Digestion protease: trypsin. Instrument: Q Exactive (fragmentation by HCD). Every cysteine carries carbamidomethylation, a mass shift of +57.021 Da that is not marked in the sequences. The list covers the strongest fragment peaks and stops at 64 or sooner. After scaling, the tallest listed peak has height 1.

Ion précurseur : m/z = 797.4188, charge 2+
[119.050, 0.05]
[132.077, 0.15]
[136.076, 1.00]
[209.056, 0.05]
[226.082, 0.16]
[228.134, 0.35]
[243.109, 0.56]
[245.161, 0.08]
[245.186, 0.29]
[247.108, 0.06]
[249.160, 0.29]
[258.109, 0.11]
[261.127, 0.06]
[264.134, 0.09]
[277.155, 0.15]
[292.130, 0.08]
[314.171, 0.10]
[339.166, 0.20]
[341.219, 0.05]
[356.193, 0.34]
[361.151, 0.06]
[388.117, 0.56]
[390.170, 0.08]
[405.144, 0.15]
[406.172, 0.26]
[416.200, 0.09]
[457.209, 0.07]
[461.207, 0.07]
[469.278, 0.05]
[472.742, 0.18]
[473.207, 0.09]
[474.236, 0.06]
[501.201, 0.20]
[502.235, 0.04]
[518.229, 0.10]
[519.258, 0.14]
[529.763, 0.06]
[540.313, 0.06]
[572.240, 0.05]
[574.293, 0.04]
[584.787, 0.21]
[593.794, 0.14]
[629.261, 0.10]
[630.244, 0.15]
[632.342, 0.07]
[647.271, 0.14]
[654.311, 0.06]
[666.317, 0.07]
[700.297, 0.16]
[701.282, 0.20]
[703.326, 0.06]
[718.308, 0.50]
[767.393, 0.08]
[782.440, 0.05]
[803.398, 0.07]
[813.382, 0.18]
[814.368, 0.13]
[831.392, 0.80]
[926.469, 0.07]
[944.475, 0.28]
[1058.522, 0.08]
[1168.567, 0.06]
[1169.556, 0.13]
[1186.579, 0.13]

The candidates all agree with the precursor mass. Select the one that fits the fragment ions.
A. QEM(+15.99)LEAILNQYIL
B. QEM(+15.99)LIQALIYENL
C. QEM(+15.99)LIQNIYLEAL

QEM(+15.99)LEAILNQYIL, labeled A. How many b and y ions does each candidate match? 10 for A, 3 for B and 3 for C.

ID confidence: confident
Marked peaks: 136.08 is Y immonium, 228.13 is internal LN, 243.11 is internal NQ, 245.19 is y2, 249.16 is internal YI-CO, 258.11 is b2, 261.13 is internal M(+15.99)L, 264.13 is internal QY-CO, 277.16 is internal YI, 292.13 is internal QY, 314.17 is internal LEA, 341.22 is internal ILN, 356.19 is internal LNQ, 388.12 is b3-NH3, 390.17 is internal EM(+15.99)L, 405.14 is b3, 406.17 is internal NQY, 461.21 is internal M(+15.99)LEA, 469.28 is internal ILNQ, 501.20 is b4-NH3, 518.23 is b4, 519.26 is internal LNQY, 629.26 is b5-H2O, 630.24 is b5-NH3, 647.27 is b5, 654.31 is b6-CH4SO, 700.30 is b6-H2O, 701.28 is b6-NH3, 718.31 is b6, 767.39 is b7-CH4SO, 803.40 is a7, 813.38 is b7-H2O, 814.37 is b7-NH3, 831.39 is b7, 926.47 is b8-H2O, 944.48 is b8, 1058.52 is b9, 1168.57 is b10-H2O, 1169.56 is b10-NH3, 1186.58 is b10